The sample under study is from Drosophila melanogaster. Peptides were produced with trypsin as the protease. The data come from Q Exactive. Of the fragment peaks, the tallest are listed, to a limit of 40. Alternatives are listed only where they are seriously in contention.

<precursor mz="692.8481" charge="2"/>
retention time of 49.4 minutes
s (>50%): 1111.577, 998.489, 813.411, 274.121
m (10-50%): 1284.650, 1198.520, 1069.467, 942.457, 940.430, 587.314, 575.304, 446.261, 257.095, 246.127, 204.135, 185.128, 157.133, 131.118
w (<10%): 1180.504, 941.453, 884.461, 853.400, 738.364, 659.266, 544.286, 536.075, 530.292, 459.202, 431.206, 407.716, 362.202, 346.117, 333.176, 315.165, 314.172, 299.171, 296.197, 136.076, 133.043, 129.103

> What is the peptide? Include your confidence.
LC[Carbamidomethyl]LGGAPEGPAGTGK
Reliability: 99%
Also possible: none in contention

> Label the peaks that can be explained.
129.103: y1-H2O, 133.043: Imm-C(cam), 204.135: y2, 246.127: a2, 274.121: b2, 299.171: int LGGA, 362.202: y4, 530.292: y6, 587.314: y7, 813.411: y9, 884.461: y10, 941.453: y11, 998.489: y12, 1111.577: y13

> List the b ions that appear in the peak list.
b2.